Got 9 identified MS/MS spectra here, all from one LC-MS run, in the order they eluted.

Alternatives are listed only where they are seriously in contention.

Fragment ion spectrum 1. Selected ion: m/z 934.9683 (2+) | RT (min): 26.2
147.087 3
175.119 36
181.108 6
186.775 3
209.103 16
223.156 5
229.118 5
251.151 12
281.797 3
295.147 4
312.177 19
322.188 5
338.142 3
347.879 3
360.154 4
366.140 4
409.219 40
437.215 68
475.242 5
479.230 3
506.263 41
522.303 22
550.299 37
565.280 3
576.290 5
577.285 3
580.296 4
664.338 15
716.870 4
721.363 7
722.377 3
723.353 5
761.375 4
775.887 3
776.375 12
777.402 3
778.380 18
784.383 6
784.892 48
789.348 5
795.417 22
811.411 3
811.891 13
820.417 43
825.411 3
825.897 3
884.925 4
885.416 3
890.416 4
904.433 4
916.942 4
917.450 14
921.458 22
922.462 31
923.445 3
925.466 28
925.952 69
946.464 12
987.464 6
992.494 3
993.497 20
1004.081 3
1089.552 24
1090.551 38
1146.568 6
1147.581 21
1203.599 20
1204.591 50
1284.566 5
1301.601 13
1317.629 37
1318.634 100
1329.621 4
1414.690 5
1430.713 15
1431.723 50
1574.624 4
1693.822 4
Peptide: VEAHLNGGPAPTFTYHR selected as M+2 (secure, 99%)
Mods: none
What each peak is: 1318.634 = y12 isotope, 437.215 = b4, 1431.723 = y13 isotope, 409.219 = a4, 1090.551 = y9 isotope, 1317.629 = y12, 550.299 = b5, 175.119 = y1, 922.462 = y7 isotope, 925.466 = precursor-NH3 2+, 1089.552 = y9, 921.458 = y7, 522.303 = a5, 1147.581 = y10 isotope, 1203.599 = y11, 993.497 = y8 isotope, 312.177 = y2, 778.380 = b8, 664.338 = b6, 1430.713 = y13, 946.464 = b10, 721.363 = b7, 784.383 = y14 2+, 1146.568 = y10, 229.118 = b2, 723.353 = y5, 475.242 = y3, 322.188 = internal AHL, 576.290 = y4, 295.147 = y2-NH3, 904.433 = y7-NH3, 992.494 = y8, 811.411 = y15-NH3 2+, 775.887 = y14-NH3 2+, 565.280 = y10-NH3 2+

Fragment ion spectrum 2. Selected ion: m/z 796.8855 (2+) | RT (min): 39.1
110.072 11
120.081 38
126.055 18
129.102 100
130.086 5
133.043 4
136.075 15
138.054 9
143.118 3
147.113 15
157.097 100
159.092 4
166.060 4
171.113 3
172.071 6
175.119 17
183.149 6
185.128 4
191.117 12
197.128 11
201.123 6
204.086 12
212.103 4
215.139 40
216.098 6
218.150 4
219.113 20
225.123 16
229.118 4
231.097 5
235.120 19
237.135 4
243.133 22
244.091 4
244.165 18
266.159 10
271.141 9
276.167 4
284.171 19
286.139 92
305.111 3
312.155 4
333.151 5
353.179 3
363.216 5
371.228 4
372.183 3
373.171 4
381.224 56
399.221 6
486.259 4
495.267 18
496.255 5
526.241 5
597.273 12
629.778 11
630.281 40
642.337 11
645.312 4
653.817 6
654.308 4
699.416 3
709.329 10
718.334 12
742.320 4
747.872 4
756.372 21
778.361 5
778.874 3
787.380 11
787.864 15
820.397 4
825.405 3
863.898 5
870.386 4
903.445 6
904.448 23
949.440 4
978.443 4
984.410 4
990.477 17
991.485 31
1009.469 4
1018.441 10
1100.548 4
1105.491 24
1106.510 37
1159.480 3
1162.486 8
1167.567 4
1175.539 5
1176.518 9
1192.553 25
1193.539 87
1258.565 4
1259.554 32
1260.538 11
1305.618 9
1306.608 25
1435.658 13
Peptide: GVELSDSFNFNPHK selected as M+2 (secure, 99%)
Mods: none
What each peak is: 157.097 = b2, 129.102 = a2, 286.139 = b3, 381.224 = y3, 215.139 = internal EL-CO, 120.081 = Imm-F, 991.485 = y8 isotope, 904.448 = y7 isotope, 243.133 = internal EL, 756.372 = y6, 235.120 = internal PH, 284.171 = y2, 495.267 = y4, 990.477 = y8, 225.123 = internal EL-H2O, 147.113 = y1, 110.072 = Imm-H, 642.337 = y5, 709.329 = y12-NH3 2+, 266.159 = y2-H2O, 1305.618 = y11, 201.123 = internal LS, 399.221 = b4, 903.445 = y7, 363.216 = y3-H2O, 130.086 = y1-NH3, 486.259 = b5, 212.103 = internal NP, 371.228 = a4, 229.118 = internal VE

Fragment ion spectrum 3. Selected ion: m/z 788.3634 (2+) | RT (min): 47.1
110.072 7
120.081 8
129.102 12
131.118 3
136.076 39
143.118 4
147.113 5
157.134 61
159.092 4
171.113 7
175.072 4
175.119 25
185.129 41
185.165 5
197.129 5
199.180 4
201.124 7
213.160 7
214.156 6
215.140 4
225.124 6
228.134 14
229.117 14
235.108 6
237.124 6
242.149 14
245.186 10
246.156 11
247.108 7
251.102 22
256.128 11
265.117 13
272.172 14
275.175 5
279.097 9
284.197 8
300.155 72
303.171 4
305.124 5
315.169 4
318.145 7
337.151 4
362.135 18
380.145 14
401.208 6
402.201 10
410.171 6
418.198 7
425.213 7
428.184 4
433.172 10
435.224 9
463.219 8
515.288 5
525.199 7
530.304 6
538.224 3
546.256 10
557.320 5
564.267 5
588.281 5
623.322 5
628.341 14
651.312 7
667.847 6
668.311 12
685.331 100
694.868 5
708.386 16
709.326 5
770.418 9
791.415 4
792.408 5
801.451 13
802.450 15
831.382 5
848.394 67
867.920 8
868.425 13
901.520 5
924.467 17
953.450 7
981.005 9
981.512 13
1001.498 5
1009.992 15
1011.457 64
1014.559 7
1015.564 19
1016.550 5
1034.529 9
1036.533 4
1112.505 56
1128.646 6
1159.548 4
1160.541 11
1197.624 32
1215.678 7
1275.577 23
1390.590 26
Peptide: ALDYTYYPYSYR selected as M+1 (secure, 99%)
Mods: none
What each peak is: 685.331 = y5, 300.155 = b3, 848.394 = y6, 1011.457 = y7, 157.134 = a2, 1112.505 = y8, 185.129 = b2, 136.076 = Imm-Y, 1390.590 = y10, 175.119 = y1, 1275.577 = y9, 251.102 = internal YS, 362.135 = internal DYT-H2O, 229.117 = internal LD, 380.145 = internal DYT, 265.117 = internal YT, 668.311 = y5-NH3, 546.256 = b5-H2O, 435.224 = a4, 279.097 = internal DY, 463.219 = b4, 201.124 = internal LD-CO, 247.108 = internal YT-H2O, 425.213 = y3, 410.171 = internal YTY-H2O, 237.124 = internal YT-CO, 588.281 = y4, 564.267 = b5, 709.326 = b6-H2O, 428.184 = internal YTY

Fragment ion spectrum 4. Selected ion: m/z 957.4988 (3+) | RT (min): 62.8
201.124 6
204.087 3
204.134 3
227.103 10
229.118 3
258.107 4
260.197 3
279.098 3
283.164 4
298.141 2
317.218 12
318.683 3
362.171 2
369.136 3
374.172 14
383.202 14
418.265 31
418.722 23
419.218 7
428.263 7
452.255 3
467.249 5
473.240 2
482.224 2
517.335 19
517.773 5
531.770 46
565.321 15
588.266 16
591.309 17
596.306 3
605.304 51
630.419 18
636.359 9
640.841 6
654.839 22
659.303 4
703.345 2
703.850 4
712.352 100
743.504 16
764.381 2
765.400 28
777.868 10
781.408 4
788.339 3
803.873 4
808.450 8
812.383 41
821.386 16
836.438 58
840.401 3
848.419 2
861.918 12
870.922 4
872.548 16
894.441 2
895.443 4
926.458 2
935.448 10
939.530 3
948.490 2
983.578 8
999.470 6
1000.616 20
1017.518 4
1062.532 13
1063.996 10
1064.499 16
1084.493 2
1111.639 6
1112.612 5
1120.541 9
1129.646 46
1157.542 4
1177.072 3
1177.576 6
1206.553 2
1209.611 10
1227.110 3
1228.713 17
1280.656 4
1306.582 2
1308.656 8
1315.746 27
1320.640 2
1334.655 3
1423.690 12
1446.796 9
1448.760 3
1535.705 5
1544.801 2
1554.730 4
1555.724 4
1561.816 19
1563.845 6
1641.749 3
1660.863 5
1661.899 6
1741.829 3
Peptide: RASIHAEAPEFVDMSVEQEILVTGIK selected as M+1 (secure, 99%)
Mods: none
What each peak is: 712.352 = b13 2+, 836.438 = b8, 605.304 = b11 2+, 531.770 = b10 2+, 1129.646 = y10, 812.383 = b15-H2O 2+, 418.265 = y4, 765.400 = b7, 1315.746 = y12, 418.722 = b8 2+, 654.839 = b12 2+, 1000.616 = y9, 1561.816 = y14, 517.335 = y5, 630.419 = y6, 1228.713 = y11, 872.548 = y8, 1064.499 = b19 2+ isotope, 588.266 = internal PEFVD, 821.386 = b15 2+, 743.504 = y7, 565.321 = b5, 383.202 = b7 2+, 374.172 = internal PEF, 1062.532 = b10, 317.218 = y3, 861.918 = b16-H2O 2+, 1423.690 = b13, 777.868 = b14 2+, 935.448 = b17 2+, 227.103 = internal PE, 1063.996 = b19 2+, 1209.611 = b11, 1446.796 = y13, 1120.541 = b20 2+, 636.359 = b6, 1308.656 = b12, 983.578 = y9-NH3, 428.263 = b4, 1111.639 = y10-H2O, 1177.576 = b21 2+ isotope, 999.470 = b18 2+, 201.124 = y4-NH3 2+, 467.249 = b9 2+, 1660.863 = y15, 1112.612 = y10-NH3, 283.164 = b5 2+, 1017.518 = y18 2+, 1555.724 = b14 isotope, 1554.730 = b14, 781.408 = y14 2+, 258.107 = internal EQ, 870.922 = b16 2+, 703.850 = b13-H2O 2+ isotope, 1177.072 = b21 2+, 318.683 = b6 2+, 229.118 = internal VE, 260.197 = y2, 1641.749 = b15, 596.306 = b11-H2O 2+, 362.171 = internal FVD, 298.141 = internal EAP, 473.240 = internal PEFV, 1544.801 = y14-NH3, 703.345 = b13-H2O 2+

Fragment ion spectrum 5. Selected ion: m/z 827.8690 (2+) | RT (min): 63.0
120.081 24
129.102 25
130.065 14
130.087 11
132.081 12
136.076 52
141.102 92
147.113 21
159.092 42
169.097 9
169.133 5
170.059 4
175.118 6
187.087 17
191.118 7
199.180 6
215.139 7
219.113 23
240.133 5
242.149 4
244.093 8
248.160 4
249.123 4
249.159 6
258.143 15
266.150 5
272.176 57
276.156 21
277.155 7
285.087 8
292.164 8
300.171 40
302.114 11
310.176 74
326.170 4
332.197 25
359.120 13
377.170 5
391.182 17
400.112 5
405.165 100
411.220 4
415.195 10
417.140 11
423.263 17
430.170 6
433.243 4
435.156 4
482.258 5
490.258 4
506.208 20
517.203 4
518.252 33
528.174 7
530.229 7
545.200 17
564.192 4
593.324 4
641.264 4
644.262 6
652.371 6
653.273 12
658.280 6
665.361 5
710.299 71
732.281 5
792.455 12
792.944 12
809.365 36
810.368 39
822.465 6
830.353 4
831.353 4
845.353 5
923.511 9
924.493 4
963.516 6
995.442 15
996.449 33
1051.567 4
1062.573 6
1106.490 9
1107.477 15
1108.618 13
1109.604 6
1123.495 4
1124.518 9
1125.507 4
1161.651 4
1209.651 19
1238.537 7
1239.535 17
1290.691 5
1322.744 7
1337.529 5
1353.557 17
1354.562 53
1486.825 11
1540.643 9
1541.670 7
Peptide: IWDDQWVGFDDEK selected as M+2 (secure, 99%)
Mods: none
What each peak is: 710.299 = y6, 272.176 = a2, 1354.562 = y11 isotope, 159.092 = Imm-W, 300.171 = b2, 810.368 = y7 isotope, 809.365 = y7, 996.449 = y8 isotope, 129.102 = y1-H2O, 120.081 = Imm-F, 147.113 = y1, 276.156 = y2, 506.208 = y4, 545.200 = internal WDDQ, 1239.535 = y10 isotope, 391.182 = y3, 1353.557 = y11, 995.442 = y8, 258.143 = y2-H2O, 359.120 = internal DDQ, 653.273 = y5, 417.140 = internal WDD, 130.087 = y1-NH3, 415.195 = b3, 1106.490 = y9-NH3, 1238.537 = y10, 530.229 = b4, 658.280 = b5, 430.170 = internal DQW, 1123.495 = y9, 641.264 = b5-NH3

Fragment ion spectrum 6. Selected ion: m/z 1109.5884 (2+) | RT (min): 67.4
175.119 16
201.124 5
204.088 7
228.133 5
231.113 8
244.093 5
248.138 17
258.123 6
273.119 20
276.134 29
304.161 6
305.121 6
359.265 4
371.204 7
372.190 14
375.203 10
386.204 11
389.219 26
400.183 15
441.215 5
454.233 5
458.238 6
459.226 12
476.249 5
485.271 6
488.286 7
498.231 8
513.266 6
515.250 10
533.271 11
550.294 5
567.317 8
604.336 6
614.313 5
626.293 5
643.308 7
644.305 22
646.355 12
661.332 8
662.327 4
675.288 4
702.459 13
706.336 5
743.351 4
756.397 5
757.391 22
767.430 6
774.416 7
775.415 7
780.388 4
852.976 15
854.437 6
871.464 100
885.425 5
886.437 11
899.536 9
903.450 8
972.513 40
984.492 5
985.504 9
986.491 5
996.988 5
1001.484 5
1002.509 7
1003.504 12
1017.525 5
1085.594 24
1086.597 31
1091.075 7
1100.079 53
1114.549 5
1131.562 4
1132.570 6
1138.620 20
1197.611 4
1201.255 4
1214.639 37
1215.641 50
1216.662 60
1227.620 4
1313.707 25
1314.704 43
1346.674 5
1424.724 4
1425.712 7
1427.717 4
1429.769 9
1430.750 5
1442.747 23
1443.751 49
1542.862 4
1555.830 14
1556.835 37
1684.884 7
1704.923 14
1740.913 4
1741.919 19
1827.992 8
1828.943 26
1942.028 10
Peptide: QFLSGQLEVELTPQGTLAER selected as M+2 (probable, 90%) or QFLSGQ[+0.9840]LEVELTPQGTLAER selected as M+1 (outside chance, 5%)
Either deamidation, or the instrument picked a heavier isotope.
Mods: none
What each peak is (best match): 871.464 = y8, 1100.079 = precursor-NH3 2+, 1215.641 = y11 isotope, 1443.751 = b13 isotope, 1314.704 = y12 isotope, 972.513 = y9, 1214.639 = y11, 1556.835 = y14 isotope, 1086.597 = y10 isotope, 276.134 = b2, 389.219 = b3, 1313.707 = y12, 1085.594 = y10, 1442.747 = b13, 757.391 = b7-NH3, 644.305 = b6-NH3, 273.119 = internal SGQ, 1741.919 = y16 isotope, 248.138 = a2, 175.119 = y1, 372.190 = b3-NH3, 1555.830 = y14, 459.226 = b4-NH3, 646.355 = y6, 386.204 = internal LSGQ, 533.271 = b5, 886.437 = b8-NH3, 375.203 = y3, 985.504 = b9-NH3, 903.450 = b8, 661.332 = b6, 1425.712 = b13-NH3, 775.415 = b7 isotope, 488.286 = y4, 774.416 = b7, 371.204 = b3-H2O, 258.123 = b2-H2O, 854.437 = y8-NH3, 1132.570 = b10 isotope, 304.161 = y2, 458.238 = b4-H2O, 201.124 = internal LS, 476.249 = b4, 1114.549 = b10-NH3, 756.397 = b7-H2O, 1197.611 = y11-NH3, 1227.620 = b11-NH3, 1740.913 = y16, 1131.562 = b10

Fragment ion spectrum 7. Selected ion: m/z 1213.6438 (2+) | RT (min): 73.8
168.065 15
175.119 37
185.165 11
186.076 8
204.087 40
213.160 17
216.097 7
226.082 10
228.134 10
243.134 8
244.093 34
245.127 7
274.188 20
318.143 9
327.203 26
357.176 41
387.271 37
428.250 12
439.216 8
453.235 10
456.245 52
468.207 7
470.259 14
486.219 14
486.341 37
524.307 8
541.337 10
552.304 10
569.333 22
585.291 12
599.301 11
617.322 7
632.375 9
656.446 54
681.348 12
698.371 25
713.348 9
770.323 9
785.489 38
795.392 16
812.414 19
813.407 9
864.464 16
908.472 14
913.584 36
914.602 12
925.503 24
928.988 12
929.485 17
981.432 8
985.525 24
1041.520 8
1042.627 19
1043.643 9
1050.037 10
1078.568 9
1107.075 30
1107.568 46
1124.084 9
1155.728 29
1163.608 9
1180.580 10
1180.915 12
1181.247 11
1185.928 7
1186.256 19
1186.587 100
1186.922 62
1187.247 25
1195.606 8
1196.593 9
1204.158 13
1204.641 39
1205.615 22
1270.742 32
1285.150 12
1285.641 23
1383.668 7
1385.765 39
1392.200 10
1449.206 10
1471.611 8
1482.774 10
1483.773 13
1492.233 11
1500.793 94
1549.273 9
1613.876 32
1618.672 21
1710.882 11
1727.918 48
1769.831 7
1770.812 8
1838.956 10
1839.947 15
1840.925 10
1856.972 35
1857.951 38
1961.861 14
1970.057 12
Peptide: VLNELENIDDDLEKEGIVIVR selected as M+1 (secure, 99%)
Mods: none
What each peak is: 1500.793 = y13, 656.446 = y6, 456.245 = b4, 1727.918 = y15, 1107.568 = y19 2+ isotope, 357.176 = internal LNE, 1204.641 = precursor-NH3 2+, 1385.765 = y12, 785.489 = y7, 387.271 = y3, 175.119 = y1, 486.341 = y4, 913.584 = y8, 1856.972 = y16, 244.093 = internal NE, 1270.742 = y11, 1613.876 = y14, 1107.075 = y19 2+, 327.203 = b3, 698.371 = b6, 925.503 = b8, 985.525 = y17 2+, 569.333 = b5, 274.188 = y2, 1042.627 = y9, 812.414 = b7, 929.485 = y16 2+ isotope, 213.160 = b2, 864.464 = y15 2+, 795.392 = b7-NH3, 1839.947 = y16-NH3, 908.472 = b8-NH3, 470.259 = internal LNEL, 486.219 = internal NELE, 1483.773 = y13-NH3, 1970.057 = y17, 681.348 = b6-NH3, 928.988 = y16 2+, 428.250 = a4, 185.165 = a2, 1710.882 = y15-NH3, 541.337 = a5, 1838.956 = y16-H2O, 552.304 = b5-NH3, 1050.037 = y18 2+, 228.134 = internal LN, 226.082 = internal NE-H2O, 1482.774 = y13-H2O, 1163.608 = y20 2+, 243.134 = internal EL, 439.216 = b4-NH3, 1769.831 = b15, 1383.668 = b12, 216.097 = internal NE-CO

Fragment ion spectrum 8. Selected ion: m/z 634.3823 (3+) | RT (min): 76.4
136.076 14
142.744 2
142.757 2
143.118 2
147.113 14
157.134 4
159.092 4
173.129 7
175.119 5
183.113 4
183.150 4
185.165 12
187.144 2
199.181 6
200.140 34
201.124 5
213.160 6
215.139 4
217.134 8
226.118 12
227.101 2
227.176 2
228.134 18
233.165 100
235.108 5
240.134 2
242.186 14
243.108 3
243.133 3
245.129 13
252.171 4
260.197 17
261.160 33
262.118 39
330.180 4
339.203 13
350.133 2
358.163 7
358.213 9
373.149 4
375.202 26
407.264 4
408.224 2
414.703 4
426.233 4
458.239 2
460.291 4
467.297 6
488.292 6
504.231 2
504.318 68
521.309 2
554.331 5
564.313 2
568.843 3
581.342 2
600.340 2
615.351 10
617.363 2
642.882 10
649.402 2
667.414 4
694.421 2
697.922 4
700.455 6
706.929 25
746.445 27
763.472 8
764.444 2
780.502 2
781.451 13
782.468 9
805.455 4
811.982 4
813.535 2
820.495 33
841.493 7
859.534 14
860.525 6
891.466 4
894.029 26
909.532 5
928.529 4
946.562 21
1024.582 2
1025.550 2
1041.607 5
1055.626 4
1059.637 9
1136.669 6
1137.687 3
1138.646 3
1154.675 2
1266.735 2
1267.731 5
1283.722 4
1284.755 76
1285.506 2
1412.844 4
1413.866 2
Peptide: IFNIKPQLSLLEPFLK selected as M+1 (secure, 99%)
Mods: none
What each peak is: 233.165 = a2, 1284.755 = y11, 504.318 = y4, 262.118 = internal FN, 200.140 = internal NI-CO, 820.495 = y14 2+, 261.160 = b2, 746.445 = y6, 894.029 = y15 2+, 375.202 = b3, 706.929 = y12 2+, 946.562 = y8, 228.134 = internal NI, 260.197 = y2, 242.186 = y2-H2O, 147.113 = y1, 859.534 = y7, 339.203 = internal PQL, 245.129 = internal PF, 226.118 = internal PQ, 642.882 = y11 2+, 615.351 = y5-H2O, 358.213 = internal PFL, 1059.637 = y9, 763.472 = y13 2+, 217.134 = internal PF-CO, 841.493 = b7, 173.129 = internal LS-CO, 199.181 = internal LL-CO, 467.297 = internal IKPQ, 488.292 = b4, 1041.607 = b9, 201.124 = internal LS, 1267.731 = y11-NH3, 407.264 = y3, 215.139 = internal LE-CO, 460.291 = a4, 697.922 = y12-H2O 2+, 183.113 = internal LS-H2O, 1412.844 = y12, 426.233 = internal PQLS, 243.133 = internal LE, 568.843 = b10-H2O 2+, 227.176 = internal LL, 521.309 = b9 2+, 1266.735 = y11-H2O, 1024.582 = b9-NH3, 227.101 = internal EP

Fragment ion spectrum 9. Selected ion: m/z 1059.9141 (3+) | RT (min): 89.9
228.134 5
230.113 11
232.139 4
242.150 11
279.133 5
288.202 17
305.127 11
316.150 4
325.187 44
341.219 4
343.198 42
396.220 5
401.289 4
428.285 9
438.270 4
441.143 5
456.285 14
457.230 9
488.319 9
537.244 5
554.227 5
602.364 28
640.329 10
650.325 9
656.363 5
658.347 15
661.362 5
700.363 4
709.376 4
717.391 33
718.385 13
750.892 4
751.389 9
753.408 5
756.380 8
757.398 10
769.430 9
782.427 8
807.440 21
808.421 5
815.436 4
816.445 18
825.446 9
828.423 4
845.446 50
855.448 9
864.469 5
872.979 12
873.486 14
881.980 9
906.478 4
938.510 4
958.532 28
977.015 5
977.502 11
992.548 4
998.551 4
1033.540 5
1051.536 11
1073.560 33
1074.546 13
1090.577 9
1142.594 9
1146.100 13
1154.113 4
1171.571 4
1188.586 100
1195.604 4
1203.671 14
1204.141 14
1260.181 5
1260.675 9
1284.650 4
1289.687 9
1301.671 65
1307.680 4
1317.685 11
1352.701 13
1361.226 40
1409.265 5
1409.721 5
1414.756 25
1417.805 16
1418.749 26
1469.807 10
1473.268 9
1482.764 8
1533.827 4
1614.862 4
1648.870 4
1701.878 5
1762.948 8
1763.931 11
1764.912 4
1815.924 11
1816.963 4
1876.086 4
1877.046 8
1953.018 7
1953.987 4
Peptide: LTQISDIVQILHNSSLLIDDIQDNSILR selected as M+1 (secure, 99%)
Mods: none
What each peak is: 1188.586 = y10, 1301.671 = y11, 845.446 = y7, 325.187 = b3-H2O, 343.198 = b3, 1361.226 = y24 2+, 717.391 = y6, 1073.560 = y9, 602.364 = y5, 958.532 = y8, 1414.756 = y12, 816.445 = b15-H2O 2+, 288.202 = y2, 658.347 = b6, 1203.671 = y21 2+, 456.285 = b4, 873.486 = b16-NH3 2+, 1352.701 = y24-NH3 2+, 872.979 = b16-H2O 2+, 1317.685 = y23 2+, 1815.924 = y16, 230.113 = internal TQ, 242.150 = internal QI, 640.329 = b6-H2O, 488.319 = y4, 457.230 = internal LIDD, 881.980 = b16 2+, 1260.675 = y22 2+ isotope, 428.285 = a4, 1473.268 = y26-NH3 2+, 825.446 = b15 2+, 1762.948 = b16, 1953.018 = y17, 1260.181 = y22 2+, 1409.265 = y25-NH3 2+, 1033.540 = y18 2+, 1701.878 = y15, 753.408 = b7-H2O, 228.134 = internal VQ, 977.015 = y17 2+, 998.551 = b9, 1614.862 = y14, 828.423 = y7-NH3, 316.150 = internal ISD, 341.219 = internal IVQ, 700.363 = y6-NH3, 438.270 = b4-H2O, 1171.571 = y10-NH3, 1876.086 = b17, 1154.113 = y20 2+, 1284.650 = y11-NH3, 401.289 = y3

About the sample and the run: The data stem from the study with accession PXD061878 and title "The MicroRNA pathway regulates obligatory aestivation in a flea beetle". The sample material stems from Psylliodes chrysocephalus. The study asks whether the microRNA pathway regulates obligatory summer dormancy (aestivation) in the cabbage stem flea beetle. Female adults fed dsRNA against Dicer-1 and Drosha, or control dsRNA against GFP, were sampled before aestivation (5 days) and during aestivation (15 days), with controls also at 30 days. Whole-body proteomes were compared by label-free quantification. Conditions of this sample: material: whole body, adult females (pool of 4). The sample was digested using trypsin. Which instrument and fragmentation? Q Exactive and HCD.